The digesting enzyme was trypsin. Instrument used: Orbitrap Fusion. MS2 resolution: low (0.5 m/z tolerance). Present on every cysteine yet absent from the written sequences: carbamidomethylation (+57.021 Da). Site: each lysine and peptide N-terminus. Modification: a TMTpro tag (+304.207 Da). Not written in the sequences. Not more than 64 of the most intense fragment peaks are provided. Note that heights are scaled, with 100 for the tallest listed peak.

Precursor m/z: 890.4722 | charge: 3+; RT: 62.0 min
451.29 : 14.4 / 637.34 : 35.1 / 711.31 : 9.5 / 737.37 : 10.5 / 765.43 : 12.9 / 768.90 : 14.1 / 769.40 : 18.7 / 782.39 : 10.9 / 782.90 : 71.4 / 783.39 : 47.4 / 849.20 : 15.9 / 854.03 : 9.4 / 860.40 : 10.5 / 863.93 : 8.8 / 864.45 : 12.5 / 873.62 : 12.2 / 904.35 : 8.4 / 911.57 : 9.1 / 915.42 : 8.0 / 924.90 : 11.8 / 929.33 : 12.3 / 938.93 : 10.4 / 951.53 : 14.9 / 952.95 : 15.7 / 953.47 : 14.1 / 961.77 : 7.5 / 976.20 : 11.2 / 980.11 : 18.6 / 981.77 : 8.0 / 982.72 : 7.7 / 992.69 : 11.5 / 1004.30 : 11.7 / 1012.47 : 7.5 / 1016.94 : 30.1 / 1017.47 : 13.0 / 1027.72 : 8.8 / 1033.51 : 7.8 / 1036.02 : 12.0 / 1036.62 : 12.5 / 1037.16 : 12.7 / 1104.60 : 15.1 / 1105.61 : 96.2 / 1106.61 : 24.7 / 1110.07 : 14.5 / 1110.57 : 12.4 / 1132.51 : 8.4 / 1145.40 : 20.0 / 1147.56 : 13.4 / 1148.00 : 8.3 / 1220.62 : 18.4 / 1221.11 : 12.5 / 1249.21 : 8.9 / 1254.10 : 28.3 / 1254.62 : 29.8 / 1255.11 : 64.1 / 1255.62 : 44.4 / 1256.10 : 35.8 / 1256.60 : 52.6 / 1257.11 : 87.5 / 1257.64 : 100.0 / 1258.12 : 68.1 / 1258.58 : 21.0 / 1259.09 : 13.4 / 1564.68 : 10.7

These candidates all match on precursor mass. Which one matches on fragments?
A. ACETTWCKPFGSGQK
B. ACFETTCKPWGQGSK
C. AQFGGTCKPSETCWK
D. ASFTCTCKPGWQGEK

Answer D: ASFTCTCKPGWQGEK. Tally of matched b and y ions: 5 for A, 4 for B, 9 for C and 17 for D.

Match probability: 0.99
Assignments:
y1+ 451.29
y3+ 637.34
y4+ 765.43
y5+ 951.53
y7+ 1105.61
y8++ 769.40
y11++ 980.11
y14++ 1147.56
b4+ 711.31
b7+ 1132.51
b8+ 1564.68
b8++ 782.90
b10++ 860.40
b11++ 952.95
b12++ 1016.94
b14++ 1110.07
b13-H2O++ 1036.62
y7+ iso1 1106.61